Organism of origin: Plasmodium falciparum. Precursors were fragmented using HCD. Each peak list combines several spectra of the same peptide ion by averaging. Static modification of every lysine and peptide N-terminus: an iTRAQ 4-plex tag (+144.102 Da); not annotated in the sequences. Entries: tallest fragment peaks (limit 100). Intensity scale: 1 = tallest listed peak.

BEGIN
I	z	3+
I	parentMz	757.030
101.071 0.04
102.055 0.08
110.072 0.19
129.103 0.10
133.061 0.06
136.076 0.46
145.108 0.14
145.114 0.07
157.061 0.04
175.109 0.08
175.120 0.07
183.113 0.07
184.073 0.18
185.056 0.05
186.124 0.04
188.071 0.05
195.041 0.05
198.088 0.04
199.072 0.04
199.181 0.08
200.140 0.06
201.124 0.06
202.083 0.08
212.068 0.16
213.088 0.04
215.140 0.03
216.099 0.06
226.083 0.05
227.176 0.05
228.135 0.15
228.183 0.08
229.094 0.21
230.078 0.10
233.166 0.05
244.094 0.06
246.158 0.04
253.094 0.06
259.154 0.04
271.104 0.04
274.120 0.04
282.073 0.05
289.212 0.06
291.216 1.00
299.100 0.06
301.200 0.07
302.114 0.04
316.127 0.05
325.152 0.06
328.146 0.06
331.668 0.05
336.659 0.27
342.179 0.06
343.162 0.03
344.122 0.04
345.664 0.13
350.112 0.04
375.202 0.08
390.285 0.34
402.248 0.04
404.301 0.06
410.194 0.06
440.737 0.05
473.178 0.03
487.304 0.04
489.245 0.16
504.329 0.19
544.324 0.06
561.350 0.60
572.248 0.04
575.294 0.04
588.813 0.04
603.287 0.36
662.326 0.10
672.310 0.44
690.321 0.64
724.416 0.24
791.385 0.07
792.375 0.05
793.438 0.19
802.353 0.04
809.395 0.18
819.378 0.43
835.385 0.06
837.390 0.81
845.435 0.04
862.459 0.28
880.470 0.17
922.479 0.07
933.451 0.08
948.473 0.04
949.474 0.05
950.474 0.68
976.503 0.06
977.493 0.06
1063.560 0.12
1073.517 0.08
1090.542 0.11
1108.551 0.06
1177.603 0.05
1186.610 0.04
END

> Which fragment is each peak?
y1+ 291.216, y2+ 390.285, y3+ 504.329, y4+ 561.350, y5+ 724.416, b1+ 246.158, b2+ 375.202, b3+ 489.245, b4+ 603.287, b5+ 690.321, b6+ 837.390, b7+ 950.474, b8+ 1063.560, b9+ 1177.603, y3-NH3+ 487.304, y4-NH3+ 544.324, y6-H3PO4+ 793.438, y7-H3PO4+ 880.470, y7-H3PO4++ 440.737, y9-H3PO4+ 1108.551, b5-H2O+ 672.310, b6-H2O+ 819.378, b7-NH3+ 933.451, a4+ 575.294, a5+ 662.326, a6+ 809.395, a7+ 922.479, int. NS-H2O 184.073, int. LL-CO 199.181, int. LN-CO 200.140, int. NS 202.083, int. EN-CO 216.099, int. EN-H2O 226.083, int. LL 227.176, int. LN 228.135, int. NN 229.094, int. EN 244.094, int. NNS 316.127, int. LNN 342.179, Imm-E 102.055, Imm-Y 136.076, whole tag 145.108

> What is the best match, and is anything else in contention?
TENNSFLLNNSS(+79.97)YGNVK
Estimated confidence: 90%
Alternative assignments: TENNSFLLNNS(+79.97)SYGNVK (confidence 5%)

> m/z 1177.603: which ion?
The annotation at m/z 1177.603 is b9+, which stands for the first 9 residues (TENNSFLLN), charge 1+.